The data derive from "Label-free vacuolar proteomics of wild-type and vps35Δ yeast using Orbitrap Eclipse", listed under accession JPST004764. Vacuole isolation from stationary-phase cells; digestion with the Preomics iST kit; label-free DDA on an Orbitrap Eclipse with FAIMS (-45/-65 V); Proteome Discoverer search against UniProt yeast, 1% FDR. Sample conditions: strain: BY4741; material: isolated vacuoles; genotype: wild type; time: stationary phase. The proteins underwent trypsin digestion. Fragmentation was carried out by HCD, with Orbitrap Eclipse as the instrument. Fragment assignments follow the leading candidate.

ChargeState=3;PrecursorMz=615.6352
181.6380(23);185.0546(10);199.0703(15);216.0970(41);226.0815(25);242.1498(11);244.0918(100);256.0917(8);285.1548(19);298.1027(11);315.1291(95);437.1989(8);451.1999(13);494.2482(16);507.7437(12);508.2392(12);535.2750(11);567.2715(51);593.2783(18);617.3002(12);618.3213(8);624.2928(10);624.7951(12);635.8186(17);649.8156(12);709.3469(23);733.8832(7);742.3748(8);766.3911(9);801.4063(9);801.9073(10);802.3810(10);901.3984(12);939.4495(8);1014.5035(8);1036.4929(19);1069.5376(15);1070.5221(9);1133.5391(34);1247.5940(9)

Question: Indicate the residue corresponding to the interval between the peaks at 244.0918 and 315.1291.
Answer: The spacing of 71.0373 matches alanine (A), whose residue mass is 71.0371.

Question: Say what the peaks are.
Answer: 802.38 y7 | 1036.49 y9 +PH | 1133.54 y10 +P | 567.27 y10(2+) | 1247.59 y11 +N | 624.29 y11(2+) | 709.35 y13(2+) +GL | 801.41 y15(2+) +AL | 244.09 b2 +NE | 315.13 b3 +A | 1069.54 y10-64 | 535.28 y10-64(2+) | 226.08 b2-18 | 298.10 b3-17 | 216.10 a2 | 242.15 int. ALG | 285.15 int. GLN | 617.30 int. PPHGLD | 624.80 y11(2+) iso1 | 801.91 y15(2+) iso1

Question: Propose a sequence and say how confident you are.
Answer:
1. NEALGLNPPHGLDM[Oxidation]HIT [99%]

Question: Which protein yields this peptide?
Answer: 30 kDa heat shock protein (HSP30, P25619), residues 12 to 28.

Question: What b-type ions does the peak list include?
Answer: b2 and b3.

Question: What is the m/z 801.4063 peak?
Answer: Ion y15(2+) is the peak at m/z 801.4063: the last 15 residues (ALGLNPPHGLDMHIT), charge 2+.

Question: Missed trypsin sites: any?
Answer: The peptide contains none.